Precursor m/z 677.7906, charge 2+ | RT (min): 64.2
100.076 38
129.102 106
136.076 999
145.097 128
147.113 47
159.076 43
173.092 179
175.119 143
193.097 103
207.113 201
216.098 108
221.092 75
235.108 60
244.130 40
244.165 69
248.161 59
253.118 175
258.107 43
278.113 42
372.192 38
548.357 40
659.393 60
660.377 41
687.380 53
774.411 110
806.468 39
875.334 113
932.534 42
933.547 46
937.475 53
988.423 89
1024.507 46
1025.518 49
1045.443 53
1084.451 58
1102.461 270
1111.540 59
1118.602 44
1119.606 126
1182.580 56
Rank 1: KDDEESGGGLGGYA (fairly high, 85%) / something unlisted (very low, 15%)
Precursor mass error: -1.3 ppm; Backbone bonds with an ion: 5 of 13; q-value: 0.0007; Cleavage: one end was not made by the enzyme
Ions assigned:
| m/z | ion |
|---|---|
| 136.076 | immonium Y |
| 193.097 | internal-GY-CO |
| 221.092 | internal-GY |
| 235.108 | y_2-H2O |
| 244.130 | b_2 |
| 253.118 | y_2 |
| 278.113 | internal-GGY |
| 875.334 | b_9 |
| 988.423 | b_10 |
| 1045.443 | b_11 |
| 1084.451 | b_12-H2O |
| 1102.461 | b_12 |

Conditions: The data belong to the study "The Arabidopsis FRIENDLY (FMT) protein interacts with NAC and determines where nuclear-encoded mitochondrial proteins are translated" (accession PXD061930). Origin (species): Arabidopsis thaliana. Recorded for this sample: material: seedlings; time: 8 days growth, 6 h biotin labelling; medium: liquid medium; extract: streptavidin-purified biotinylated proteins, on-bead trypsin digest. The protease here was trypsin. The data come from Q Exactive Plus.